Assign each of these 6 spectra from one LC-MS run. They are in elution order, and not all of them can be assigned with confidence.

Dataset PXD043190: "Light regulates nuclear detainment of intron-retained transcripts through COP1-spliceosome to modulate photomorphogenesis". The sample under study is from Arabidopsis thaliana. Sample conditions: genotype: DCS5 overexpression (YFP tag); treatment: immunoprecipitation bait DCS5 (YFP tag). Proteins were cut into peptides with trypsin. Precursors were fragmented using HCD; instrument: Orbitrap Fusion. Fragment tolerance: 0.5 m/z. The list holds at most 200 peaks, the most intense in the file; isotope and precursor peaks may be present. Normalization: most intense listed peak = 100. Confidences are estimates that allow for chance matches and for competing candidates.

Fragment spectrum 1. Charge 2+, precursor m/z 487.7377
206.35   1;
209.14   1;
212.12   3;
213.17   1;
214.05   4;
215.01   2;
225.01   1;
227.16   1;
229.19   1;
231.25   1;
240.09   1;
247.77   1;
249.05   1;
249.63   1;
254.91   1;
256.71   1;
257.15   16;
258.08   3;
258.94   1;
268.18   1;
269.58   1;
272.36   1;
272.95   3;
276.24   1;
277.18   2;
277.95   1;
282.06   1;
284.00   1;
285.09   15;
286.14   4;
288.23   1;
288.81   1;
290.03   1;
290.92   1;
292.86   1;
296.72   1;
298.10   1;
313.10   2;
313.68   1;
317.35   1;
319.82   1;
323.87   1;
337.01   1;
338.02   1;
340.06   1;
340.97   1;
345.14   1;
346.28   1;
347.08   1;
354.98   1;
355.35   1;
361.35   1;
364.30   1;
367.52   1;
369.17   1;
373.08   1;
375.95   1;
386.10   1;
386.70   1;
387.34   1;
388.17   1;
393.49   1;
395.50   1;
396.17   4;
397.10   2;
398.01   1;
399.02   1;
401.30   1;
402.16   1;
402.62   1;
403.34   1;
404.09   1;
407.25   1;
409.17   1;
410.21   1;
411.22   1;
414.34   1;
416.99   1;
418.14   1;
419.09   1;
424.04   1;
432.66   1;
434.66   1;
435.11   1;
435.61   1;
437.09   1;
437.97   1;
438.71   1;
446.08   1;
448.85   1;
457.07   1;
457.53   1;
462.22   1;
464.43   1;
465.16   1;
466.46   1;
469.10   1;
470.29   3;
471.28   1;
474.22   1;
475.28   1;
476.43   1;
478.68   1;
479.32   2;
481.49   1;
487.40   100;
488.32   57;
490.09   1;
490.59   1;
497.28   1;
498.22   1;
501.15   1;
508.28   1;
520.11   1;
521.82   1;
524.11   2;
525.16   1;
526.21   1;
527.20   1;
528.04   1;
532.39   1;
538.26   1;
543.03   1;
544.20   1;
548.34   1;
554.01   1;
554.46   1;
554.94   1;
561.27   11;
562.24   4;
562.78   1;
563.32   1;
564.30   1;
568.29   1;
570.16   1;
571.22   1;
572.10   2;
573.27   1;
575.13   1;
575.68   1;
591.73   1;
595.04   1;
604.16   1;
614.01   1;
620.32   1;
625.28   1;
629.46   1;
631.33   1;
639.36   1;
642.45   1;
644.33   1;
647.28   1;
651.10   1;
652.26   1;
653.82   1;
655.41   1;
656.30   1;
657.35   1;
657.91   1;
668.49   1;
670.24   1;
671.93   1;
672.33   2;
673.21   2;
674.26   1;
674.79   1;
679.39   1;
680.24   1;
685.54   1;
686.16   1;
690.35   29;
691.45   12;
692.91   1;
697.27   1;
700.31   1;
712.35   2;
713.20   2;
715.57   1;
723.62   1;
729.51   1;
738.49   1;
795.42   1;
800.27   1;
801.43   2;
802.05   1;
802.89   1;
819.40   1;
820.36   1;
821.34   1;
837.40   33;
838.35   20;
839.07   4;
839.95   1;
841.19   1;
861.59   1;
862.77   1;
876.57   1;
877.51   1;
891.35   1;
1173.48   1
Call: HFESAIDR
Assignment confidence: 99%
PTMs: none
Bonds covered: 7 of 7
Measured neutral mass: 973.461 Da
Fragment annotation: 257.15 -> a2, 285.09 -> b2, 290.03 -> y2, 396.17 -> b3-H2O, 403.34 -> y3, 414.34 -> b3, 474.22 -> y4, 478.68 -> p-H2O²⁺, 501.15 -> b4, 561.27 -> y5, 562.24 -> y5 iso1, 572.10 -> b5, 573.27 -> b5 iso1, 672.33 -> y6-H2O, 690.35 -> y6, 691.45 -> y6 iso1, 800.27 -> b7, 820.36 -> y7-NH3, 837.40 -> y7, 838.35 -> y7 iso1

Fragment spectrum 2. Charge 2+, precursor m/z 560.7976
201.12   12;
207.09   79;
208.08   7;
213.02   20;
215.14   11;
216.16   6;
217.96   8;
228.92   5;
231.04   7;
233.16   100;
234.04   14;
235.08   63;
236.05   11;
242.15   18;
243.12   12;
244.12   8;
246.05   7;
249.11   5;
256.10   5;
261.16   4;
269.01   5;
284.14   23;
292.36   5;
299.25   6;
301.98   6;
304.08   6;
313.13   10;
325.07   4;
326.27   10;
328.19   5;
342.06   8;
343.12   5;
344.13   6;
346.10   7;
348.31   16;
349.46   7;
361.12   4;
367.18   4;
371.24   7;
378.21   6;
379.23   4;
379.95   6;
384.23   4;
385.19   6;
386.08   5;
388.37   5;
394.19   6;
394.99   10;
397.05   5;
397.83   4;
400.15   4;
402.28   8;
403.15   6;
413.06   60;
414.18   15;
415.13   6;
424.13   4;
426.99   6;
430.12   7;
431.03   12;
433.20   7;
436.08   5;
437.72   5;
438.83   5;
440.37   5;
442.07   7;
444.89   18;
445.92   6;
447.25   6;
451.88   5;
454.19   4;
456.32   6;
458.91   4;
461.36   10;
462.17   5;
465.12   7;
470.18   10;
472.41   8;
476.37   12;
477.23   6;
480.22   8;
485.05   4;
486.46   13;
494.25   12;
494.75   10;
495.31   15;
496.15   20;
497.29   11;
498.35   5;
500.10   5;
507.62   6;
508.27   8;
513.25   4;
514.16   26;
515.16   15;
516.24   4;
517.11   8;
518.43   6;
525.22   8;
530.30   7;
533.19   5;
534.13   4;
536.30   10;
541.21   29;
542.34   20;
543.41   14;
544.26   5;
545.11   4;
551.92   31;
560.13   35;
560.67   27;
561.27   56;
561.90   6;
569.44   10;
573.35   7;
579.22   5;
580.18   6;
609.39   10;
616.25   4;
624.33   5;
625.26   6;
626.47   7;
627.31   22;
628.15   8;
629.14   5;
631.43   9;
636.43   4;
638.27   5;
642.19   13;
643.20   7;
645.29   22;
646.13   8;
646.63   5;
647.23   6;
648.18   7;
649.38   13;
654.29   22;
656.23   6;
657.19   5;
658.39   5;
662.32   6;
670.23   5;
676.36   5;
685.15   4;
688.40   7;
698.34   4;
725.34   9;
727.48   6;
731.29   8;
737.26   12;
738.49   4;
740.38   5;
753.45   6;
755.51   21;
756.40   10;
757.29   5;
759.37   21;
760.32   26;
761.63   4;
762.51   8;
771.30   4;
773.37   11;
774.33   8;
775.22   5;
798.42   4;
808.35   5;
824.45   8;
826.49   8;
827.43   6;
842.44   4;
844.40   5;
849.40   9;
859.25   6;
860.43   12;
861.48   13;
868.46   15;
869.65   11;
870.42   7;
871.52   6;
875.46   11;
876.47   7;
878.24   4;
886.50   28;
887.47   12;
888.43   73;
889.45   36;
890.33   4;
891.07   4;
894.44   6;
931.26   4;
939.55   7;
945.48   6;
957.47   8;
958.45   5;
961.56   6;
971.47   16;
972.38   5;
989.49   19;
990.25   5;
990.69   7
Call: YALKPDAETL
Assignment confidence: 99%
PTMs: none
Bonds covered: 9 of 9
Measured neutral mass: 1119.581 Da
Fragment annotation: 207.09 -> a2, 215.14 -> y2-H2O, 233.16 -> y2, 235.08 -> b2, 348.31 -> b3, 433.20 -> y4, 476.37 -> b4, 551.92 -> p-H2O²⁺, 573.35 -> b5, 627.31 -> y6-H2O, 628.15 -> y6-H2O iso1, 645.29 -> y6, 646.13 -> y6 iso1, 688.40 -> b6, 759.37 -> b7, 773.37 -> y7, 868.46 -> y8-H2O, 869.65 -> y8-H2O iso1, 886.50 -> y8, 887.47 -> y8 iso1, 888.43 -> b8, 889.45 -> b8 iso1, 957.47 -> y9, 958.45 -> y9 iso1, 971.47 -> b9-H2O, 989.49 -> b9

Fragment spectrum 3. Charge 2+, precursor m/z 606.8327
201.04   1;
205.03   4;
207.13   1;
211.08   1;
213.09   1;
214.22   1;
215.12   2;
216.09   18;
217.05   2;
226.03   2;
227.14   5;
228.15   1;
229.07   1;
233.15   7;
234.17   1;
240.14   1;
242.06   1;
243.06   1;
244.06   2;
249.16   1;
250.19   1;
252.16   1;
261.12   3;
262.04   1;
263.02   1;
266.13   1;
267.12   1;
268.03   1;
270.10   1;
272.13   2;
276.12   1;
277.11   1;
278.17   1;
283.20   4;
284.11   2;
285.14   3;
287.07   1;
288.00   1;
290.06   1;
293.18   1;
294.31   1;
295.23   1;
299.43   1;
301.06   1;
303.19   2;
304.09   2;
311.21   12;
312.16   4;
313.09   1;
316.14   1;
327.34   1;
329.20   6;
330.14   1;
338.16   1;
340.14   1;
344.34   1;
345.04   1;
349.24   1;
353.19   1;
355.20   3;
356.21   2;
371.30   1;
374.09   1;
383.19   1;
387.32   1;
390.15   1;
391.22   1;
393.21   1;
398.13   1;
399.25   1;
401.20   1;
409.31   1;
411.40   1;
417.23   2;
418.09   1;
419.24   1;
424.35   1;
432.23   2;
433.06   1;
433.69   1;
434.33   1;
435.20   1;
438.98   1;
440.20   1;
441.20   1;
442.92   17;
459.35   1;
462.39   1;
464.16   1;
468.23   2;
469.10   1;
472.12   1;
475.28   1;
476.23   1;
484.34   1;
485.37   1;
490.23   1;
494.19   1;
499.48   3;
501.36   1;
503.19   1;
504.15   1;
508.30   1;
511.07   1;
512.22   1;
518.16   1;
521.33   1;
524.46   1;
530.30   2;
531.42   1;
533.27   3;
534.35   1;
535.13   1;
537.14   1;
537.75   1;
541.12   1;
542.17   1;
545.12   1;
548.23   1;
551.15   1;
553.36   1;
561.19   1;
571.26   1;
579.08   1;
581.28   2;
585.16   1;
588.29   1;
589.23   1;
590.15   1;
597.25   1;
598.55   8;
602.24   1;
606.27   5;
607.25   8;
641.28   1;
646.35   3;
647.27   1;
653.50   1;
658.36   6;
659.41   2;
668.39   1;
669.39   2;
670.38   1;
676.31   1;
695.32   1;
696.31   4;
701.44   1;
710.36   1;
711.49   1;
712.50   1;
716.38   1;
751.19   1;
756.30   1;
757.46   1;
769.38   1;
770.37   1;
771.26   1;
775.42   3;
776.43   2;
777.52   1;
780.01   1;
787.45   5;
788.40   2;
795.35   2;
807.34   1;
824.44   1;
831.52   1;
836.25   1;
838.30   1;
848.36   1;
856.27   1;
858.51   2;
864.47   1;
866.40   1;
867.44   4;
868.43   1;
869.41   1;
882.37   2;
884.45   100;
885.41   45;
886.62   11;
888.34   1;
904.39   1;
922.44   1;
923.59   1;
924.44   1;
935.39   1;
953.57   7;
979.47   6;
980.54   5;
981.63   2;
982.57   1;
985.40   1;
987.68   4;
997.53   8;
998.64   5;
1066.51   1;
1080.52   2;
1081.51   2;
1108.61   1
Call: NTIPEQLLER
Assignment confidence: 99%
PTMs: none
Bonds covered: 5 of 9
Measured neutral mass: 1211.651 Da
Fragment annotation: 216.09 -> b2, 311.21 -> b3-H2O, 329.20 -> b3, 442.92 -> y7²⁺, 530.30 -> y4, 598.55 -> p-NH3²⁺, 658.36 -> y5, 659.41 -> y5 iso1, 787.45 -> y6, 788.40 -> y6 iso1, 867.44 -> y7-NH3, 868.43 -> y7-NH3 iso1, 884.45 -> y7, 885.41 -> y7 iso1, 979.47 -> y8-H2O, 997.53 -> y8, 998.64 -> y8 iso1, 1080.52 -> y9-H2O, 1081.51 -> y9-H2O iso1

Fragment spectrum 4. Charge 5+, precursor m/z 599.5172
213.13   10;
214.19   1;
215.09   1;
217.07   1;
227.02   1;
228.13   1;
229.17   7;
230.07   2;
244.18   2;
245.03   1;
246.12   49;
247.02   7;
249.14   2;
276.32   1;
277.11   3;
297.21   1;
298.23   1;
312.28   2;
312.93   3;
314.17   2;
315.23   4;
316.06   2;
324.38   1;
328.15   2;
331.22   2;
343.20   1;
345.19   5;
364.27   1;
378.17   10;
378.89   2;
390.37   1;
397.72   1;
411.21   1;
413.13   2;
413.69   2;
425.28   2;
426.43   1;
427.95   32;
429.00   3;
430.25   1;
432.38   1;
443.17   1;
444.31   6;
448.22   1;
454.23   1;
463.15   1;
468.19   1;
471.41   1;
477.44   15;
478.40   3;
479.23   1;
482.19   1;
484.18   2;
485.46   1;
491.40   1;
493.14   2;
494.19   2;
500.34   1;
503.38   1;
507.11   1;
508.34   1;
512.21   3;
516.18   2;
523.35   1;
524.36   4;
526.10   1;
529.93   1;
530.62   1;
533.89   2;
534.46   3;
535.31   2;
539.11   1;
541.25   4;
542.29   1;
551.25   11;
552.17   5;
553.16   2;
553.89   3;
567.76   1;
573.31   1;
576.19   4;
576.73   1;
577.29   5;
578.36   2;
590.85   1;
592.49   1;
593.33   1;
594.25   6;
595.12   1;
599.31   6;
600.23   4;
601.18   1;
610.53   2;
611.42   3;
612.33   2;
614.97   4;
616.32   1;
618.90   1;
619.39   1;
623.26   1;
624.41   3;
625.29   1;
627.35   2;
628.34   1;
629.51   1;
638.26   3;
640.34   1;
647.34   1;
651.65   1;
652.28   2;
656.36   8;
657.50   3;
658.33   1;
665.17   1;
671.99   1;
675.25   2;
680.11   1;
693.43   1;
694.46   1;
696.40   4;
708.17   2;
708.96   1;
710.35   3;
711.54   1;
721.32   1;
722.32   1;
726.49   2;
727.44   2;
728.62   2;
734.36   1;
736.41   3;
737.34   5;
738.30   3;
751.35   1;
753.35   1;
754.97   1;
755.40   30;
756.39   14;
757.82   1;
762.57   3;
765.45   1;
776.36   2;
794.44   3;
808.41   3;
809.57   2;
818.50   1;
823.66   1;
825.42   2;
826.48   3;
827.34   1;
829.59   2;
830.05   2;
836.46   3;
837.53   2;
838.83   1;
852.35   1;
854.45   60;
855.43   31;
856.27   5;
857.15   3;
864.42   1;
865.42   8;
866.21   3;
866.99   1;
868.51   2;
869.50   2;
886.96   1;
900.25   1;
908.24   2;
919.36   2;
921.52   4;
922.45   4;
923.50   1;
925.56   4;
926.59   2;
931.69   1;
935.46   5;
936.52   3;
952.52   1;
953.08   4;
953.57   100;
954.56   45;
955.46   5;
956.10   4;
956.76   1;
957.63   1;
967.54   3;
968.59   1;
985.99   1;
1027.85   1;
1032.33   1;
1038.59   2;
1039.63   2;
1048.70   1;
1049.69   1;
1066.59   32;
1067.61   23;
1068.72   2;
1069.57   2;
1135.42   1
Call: SLGGNPTQAQLKSIIASENLSSPFDFNR with an M+2 precursor
Assignment confidence: 65%
Measured neutral mass: 2992.550 Da (M+2 peak)
Fragment annotation: 315.23 -> b4, 378.17 -> b8²⁺, 551.25 -> y4, 552.17 -> y4 iso1, 627.35 -> b7, 628.34 -> b7 iso1, 755.40 -> b8, 756.39 -> b8 iso1, 808.41 -> b9-H2O, 809.57 -> b9-H2O iso1, 826.48 -> b9, 827.34 -> b9 iso1

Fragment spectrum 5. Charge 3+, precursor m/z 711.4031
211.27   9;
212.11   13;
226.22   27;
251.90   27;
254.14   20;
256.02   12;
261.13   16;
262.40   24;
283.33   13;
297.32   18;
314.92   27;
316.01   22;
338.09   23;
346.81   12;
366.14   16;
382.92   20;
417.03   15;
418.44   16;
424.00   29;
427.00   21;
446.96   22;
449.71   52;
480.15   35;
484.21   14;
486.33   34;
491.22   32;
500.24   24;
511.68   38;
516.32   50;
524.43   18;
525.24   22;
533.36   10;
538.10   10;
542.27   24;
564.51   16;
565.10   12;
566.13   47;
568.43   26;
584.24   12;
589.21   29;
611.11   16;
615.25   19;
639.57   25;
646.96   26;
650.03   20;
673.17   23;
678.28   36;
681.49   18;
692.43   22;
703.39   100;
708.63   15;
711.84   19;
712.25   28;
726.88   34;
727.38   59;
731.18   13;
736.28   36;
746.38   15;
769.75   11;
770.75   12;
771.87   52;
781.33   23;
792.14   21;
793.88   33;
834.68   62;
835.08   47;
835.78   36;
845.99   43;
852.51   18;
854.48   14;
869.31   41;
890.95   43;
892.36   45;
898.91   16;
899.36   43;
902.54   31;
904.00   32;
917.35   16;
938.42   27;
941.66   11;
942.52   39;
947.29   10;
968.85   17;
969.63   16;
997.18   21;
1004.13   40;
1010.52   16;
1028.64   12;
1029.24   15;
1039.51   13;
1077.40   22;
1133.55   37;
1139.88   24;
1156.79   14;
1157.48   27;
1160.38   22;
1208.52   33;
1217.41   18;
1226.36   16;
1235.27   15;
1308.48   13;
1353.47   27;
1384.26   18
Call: PVVGLVDPDTLKPGDLVGVNK
Assignment confidence: 70%
Measured neutral mass: 2131.187 Da
Fragment annotation: 261.13 -> y2, 449.71 -> y9²⁺, 516.32 -> y5, 678.28 -> y13²⁺, 727.38 -> y14²⁺, 890.95 -> y17²⁺, 892.36 -> b9, 968.85 -> y19²⁺

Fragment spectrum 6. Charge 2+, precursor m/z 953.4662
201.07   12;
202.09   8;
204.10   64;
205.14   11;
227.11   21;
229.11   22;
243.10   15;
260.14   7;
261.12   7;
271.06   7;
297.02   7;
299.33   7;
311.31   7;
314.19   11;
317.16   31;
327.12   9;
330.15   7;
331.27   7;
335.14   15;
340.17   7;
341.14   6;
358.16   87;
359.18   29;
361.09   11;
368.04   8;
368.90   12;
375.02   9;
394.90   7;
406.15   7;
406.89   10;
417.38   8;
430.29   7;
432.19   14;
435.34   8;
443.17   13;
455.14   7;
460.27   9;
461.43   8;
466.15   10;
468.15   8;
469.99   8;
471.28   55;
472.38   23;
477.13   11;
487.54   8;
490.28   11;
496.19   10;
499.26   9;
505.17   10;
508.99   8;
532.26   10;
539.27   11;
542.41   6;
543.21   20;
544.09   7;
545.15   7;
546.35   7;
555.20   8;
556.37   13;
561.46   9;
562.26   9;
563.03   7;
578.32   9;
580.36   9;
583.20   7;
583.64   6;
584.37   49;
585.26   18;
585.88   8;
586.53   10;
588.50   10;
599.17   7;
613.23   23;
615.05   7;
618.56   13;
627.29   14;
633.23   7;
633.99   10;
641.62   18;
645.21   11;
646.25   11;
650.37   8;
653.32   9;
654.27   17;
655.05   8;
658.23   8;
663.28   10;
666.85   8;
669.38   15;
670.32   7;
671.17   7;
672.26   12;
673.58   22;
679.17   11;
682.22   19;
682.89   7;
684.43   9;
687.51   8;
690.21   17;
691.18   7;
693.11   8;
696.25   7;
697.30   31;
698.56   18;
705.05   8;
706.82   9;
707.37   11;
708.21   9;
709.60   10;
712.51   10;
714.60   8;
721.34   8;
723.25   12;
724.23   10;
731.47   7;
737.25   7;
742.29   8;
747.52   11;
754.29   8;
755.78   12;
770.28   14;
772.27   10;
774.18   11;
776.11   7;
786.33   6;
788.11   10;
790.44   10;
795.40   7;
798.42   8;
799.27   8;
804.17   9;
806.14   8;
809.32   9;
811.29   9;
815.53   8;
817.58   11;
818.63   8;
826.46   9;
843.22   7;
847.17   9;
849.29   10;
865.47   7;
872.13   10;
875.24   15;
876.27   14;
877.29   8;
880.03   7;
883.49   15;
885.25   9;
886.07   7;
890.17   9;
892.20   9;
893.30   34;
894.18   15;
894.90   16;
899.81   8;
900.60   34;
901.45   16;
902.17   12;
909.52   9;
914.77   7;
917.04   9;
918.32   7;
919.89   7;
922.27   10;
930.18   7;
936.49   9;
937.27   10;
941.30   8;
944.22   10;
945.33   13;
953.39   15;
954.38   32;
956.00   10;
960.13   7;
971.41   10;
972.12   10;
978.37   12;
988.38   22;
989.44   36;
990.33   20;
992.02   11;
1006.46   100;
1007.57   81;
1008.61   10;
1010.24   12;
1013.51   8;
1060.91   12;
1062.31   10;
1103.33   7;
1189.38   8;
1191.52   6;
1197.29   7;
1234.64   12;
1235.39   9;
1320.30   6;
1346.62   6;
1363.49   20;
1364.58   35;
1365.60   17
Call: YGNAATEGEIPMELLLGQ
Assignment confidence: 99%
PTMs: none
Bonds covered: 11 of 17
Measured neutral mass: 1904.918 Da
Fragment annotation: 204.10 -> y2, 317.16 -> y3, 335.14 -> b3, 406.15 -> b4, 430.29 -> y4, 477.13 -> b5, 578.32 -> b6, 690.21 -> b7-NH3, 691.18 -> b7-NH3 iso1, 707.37 -> b7, 893.30 -> b9, 894.18 -> b9 iso1, 900.60 -> y8, 901.45 -> y8 iso1, 988.38 -> b10-H2O, 989.44 -> b10-NH3, 990.33 -> b10-NH3 iso1, 1006.46 -> b10, 1007.57 -> b10 iso1, 1013.51 -> y9, 1346.62 -> b13-NH3, 1363.49 -> b13